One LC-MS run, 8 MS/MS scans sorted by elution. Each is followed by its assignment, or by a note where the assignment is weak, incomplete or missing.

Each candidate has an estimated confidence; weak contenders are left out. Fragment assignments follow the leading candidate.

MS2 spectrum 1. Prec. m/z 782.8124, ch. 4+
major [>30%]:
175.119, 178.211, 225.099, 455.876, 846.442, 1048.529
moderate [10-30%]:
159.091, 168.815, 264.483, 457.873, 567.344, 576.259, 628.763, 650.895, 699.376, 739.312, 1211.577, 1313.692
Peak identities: no assignments
Likeliest peptide: none found

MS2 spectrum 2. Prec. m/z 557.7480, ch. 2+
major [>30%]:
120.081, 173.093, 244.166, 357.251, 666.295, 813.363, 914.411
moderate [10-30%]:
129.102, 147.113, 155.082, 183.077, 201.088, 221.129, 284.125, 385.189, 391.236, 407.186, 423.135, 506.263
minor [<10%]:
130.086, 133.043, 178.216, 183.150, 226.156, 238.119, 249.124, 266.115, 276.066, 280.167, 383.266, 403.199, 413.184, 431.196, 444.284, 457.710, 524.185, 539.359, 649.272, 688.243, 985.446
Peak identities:
m/z 155.082: b2-H2O+
m/z 173.093: b2+
m/z 284.125: b3-H2O+
m/z 407.186: y7++
m/z 813.363: y7+
Likeliest peptide: ATEHNGNSER
Match probability: 0.40

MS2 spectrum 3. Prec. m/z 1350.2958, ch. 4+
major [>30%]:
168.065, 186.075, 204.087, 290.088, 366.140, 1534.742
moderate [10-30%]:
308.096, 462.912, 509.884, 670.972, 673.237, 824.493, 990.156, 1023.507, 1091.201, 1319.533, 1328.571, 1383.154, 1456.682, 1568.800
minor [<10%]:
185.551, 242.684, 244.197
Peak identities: no assignments
Likeliest peptide: no reliable match

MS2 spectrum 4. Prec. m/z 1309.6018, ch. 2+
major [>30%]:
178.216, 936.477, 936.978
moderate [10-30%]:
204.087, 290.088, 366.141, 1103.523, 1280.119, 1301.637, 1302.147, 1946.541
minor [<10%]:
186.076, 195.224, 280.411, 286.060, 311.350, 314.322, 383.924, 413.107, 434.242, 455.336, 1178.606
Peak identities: no assignments
Likeliest peptide: not identified

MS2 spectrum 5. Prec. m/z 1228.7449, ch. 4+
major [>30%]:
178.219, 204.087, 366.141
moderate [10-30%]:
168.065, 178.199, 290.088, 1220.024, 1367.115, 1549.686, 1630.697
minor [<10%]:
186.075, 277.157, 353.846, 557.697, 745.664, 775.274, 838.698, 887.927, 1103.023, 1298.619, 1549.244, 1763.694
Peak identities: no assignments
Likeliest peptide: no peptide assigned

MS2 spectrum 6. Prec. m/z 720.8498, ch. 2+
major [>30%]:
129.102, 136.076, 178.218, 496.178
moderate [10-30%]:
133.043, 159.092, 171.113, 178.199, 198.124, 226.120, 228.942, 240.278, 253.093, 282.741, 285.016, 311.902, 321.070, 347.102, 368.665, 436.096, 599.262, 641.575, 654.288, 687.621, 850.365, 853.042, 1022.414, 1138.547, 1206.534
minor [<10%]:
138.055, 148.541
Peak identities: no assignments
Likeliest peptide: unidentified

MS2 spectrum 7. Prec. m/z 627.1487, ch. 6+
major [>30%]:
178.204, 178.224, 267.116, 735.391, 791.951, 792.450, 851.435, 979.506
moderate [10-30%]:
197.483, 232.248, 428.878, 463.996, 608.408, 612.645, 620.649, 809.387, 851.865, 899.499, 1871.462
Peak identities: no assignments
Likeliest peptide: none found

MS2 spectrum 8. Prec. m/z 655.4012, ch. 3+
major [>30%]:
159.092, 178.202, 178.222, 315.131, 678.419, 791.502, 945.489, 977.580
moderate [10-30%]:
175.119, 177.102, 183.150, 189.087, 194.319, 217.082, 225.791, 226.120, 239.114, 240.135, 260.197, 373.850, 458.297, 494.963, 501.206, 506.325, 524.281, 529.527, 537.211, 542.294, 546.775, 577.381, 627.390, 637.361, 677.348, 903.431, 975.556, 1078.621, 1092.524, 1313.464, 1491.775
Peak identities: no assignments
Likeliest peptide: no reliable match

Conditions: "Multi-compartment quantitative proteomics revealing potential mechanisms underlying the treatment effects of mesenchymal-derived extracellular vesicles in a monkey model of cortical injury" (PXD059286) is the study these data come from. The sample was obtained from Macaca mulatta. Sample conditions: material: depleted plasma; health: cortical injury of primary motor cortex; time: 14 days after injury (before second infusion). Proteins were cut into peptides with trypsin. Setup: Orbitrap Fusion Lumos, HCD.